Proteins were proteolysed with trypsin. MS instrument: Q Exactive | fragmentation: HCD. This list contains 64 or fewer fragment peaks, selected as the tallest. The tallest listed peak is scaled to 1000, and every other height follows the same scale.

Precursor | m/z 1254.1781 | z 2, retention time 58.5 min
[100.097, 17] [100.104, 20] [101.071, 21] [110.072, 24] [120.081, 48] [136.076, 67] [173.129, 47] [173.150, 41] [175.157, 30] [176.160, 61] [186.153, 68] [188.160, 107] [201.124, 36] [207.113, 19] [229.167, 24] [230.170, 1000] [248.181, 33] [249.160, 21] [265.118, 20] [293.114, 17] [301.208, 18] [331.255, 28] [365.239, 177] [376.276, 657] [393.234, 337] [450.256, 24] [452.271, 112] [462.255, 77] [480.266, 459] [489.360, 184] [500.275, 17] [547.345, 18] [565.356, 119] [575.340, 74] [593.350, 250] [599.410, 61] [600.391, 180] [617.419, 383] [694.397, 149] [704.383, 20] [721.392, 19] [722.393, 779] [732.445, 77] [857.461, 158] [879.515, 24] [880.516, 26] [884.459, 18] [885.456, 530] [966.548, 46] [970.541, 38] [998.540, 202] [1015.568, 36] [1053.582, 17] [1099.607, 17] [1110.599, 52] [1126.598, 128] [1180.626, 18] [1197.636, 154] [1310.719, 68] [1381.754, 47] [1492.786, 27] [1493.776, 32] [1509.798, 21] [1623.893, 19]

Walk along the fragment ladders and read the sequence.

The precursor, m/z 1254.1781 with charge state 2+, has neutral mass 2506.342 Da.

Stepping through the y ions from the C-terminus, beginning from water plus a proton (19.018):
y1 376.276: +357.258 = K(+229.16)
y2 489.360: +113.084 = L/I
y3 617.419: +128.059 = Q
y4 732.445: +115.026 = D
y5 879.515: +147.070 = F
y6 966.548: +87.033 = S
y7 1053.582: +87.034 = S
y8 1110.599: +57.017 = G
y? 1381.754: +271.155 = a stretch of undetermined residues
MH+ exceeds the last y ion by 1125.59, corresponding to a stretch of undetermined residues

In the b series, reading runs from the N-terminus and begins at a proton (1.007):
b1 393.234: +392.227 = Y with the terminal +229.16
b2 480.266: +87.032 = S
b3 593.350: +113.084 = L/I
b4 722.393: +129.043 = E
b5 885.456: +163.063 = Y
b6 998.540: +113.084 = L/I
b7 1126.598: +128.058 = Q
b8 1197.636: +71.038 = A
b9 1310.719: +113.083 = L/I

Given the precursor mass, the b ion at 1310.719 and the y ion at 1110.599 break bonds that are 87.04 apart: S

(tmt)-YSLEYIQALSGSSFDQIK(tmt), calculated mass 2506.336 Da, is the peptide that was matched. Caveat: nothing in these steps tells L from I.

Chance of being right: 99%
Explained peaks: 101.071 is imm(Q), 120.081 is imm(F), 136.076 is imm(Y), 173.129 is int SL-CO, 201.124 is int SL, 230.170 is cleaved tag, 265.118 is int EY-CO, 293.114 is int EY, 365.239 is a1, 376.276 is y1, 393.234 is b1, 452.271 is a2, 462.255 is b2-H2O, 480.266 is b2, 489.360 is y2, 565.356 is a3, 575.340 is b3-H2O, 593.350 is b3, 599.410 is y3-H2O, 600.391 is y3-NH3, 617.419 is y3, 694.397 is a4, 704.383 is b4-H2O, 722.393 is b4, 732.445 is y4, 857.461 is a5, 879.515 is y5, 880.516 is y5 13C, 885.456 is b5, 966.548 is y6, 970.541 is a6, 998.540 is b6, 1053.582 is y7, 1110.599 is y8, 1126.598 is b7, 1197.636 is b8, 1310.719 is b9, 1381.754 is y11, 1492.786 is y12-NH3, 1493.776 is y12-NH3 13C